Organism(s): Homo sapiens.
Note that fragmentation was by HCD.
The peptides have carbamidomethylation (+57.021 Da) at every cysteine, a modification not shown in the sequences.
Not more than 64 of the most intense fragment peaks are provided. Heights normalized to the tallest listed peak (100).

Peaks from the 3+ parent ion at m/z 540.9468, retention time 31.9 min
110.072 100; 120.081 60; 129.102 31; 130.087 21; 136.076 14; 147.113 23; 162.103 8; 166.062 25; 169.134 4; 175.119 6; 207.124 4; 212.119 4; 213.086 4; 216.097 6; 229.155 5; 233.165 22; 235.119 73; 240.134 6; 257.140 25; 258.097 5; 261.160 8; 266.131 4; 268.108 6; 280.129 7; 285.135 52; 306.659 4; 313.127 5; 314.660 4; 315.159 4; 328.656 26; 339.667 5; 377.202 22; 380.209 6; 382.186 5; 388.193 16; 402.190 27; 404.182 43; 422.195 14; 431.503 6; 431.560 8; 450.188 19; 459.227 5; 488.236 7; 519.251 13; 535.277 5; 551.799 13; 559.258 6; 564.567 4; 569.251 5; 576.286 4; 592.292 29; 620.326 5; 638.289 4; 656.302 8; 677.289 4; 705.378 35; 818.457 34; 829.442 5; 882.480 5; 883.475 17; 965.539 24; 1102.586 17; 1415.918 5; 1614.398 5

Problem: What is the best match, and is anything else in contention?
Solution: PHFHHFLLSQTEK
Posterior probability: 99%
Other candidates: nothing close

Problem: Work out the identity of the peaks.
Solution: y1 at 147.11, y3 at 377.20, y5 at 592.29, y6 at 705.38, y7 at 818.46, y8 at 965.54, y9 at 1102.59, y9^2 at 551.80, y10^2 at 620.33, b2 at 235.12, b3 at 382.19, b4 at 519.25, b5 at 656.30, b5^2 at 328.66, b6^2 at 402.19, y1-H2O at 129.10, y1-NH3 at 130.09, y4-NH3 at 488.24, b5-H2O at 638.29, a2 at 207.12, precursor-NH3^3 at 535.28, internal SQ at 216.10, internal FL-CO at 233.17, internal HF-CO at 257.14, internal FL at 261.16, internal HF at 285.14, internal HFH at 422.20, H immonium at 110.07, F immonium at 120.08

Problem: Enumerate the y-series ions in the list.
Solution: y1, y3, y5, y6, y7, y8, y9 and y10.

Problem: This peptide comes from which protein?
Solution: Cytokine-like nuclear factor N-PAC (GLYR1, Q49A26), residues 215 to 227.

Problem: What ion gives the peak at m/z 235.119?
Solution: m/z: 235.119 | Ion: b2 | Description: the first 2 residues (PH), charge 1+